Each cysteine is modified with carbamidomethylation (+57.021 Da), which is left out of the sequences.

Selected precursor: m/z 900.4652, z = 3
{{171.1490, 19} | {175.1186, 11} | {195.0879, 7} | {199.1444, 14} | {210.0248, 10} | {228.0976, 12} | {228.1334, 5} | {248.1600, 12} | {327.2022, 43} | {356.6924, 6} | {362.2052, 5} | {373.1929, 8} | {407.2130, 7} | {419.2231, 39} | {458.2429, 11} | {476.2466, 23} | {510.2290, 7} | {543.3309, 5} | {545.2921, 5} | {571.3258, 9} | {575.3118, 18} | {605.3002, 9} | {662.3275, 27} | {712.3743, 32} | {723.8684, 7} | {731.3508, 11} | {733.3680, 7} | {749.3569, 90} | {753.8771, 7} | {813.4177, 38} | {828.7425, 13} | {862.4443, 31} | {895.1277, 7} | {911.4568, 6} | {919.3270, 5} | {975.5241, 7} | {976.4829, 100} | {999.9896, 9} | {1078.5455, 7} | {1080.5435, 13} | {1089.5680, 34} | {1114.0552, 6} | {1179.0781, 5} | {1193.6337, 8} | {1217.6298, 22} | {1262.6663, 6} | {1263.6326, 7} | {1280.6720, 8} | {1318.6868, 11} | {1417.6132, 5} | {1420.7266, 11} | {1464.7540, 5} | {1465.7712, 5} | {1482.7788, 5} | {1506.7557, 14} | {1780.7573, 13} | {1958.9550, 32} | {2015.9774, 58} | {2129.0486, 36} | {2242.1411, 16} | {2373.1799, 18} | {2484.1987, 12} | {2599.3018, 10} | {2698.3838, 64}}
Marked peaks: 976.4829 is y8; 2015.9774 is y18; 327.2022 is b3; 813.4177 is y7; 2129.0486 is y19; 1089.5680 is y9; 1958.9550 is y17; 712.3743 is y6; 862.4443 is b16(2+); 476.2466 is y4; 1217.6298 is y10; 171.1490 is a2; 2373.1799 is y21; 575.3118 is y5; 2242.1411 is y20; 1506.7557 is y13; 199.1444 is b2; 1080.5435 is b10; 2484.1987 is y22-NH3; 175.1186 is y1; 1318.6868 is y11; 458.2429 is b4; 999.9896 is y18-NH3(2+); 571.3258 is b5; 1280.6720 is b12; 373.1929 is int(QML); 1193.6337 is b11; 753.8771 is y13(2+); 733.3680 is b14-NH3(2+); 407.2130 is y7(2+); 195.0879 is int(GH); 1263.6326 is b12-NH3; 356.6924 is y6(2+); 1262.6663 is b12-H2O; 911.4568 is y16(2+); 543.3309 is a5; 1482.7788 is b14; 1464.7540 is b14-H2O; 545.2921 is y9(2+); 228.1334 is int(VQ)
Sequence: VVQMLLGHSDLSTTQIYTHVATER [0.99]
PTMs: none
Calculated monoisotopic mass: 2698.3748 Da
Residues the ladder does not order: S9-D10, A21-E23

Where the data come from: The enzyme used for digestion was trypsin. For these measurements the instrument was Q Exactive Plus.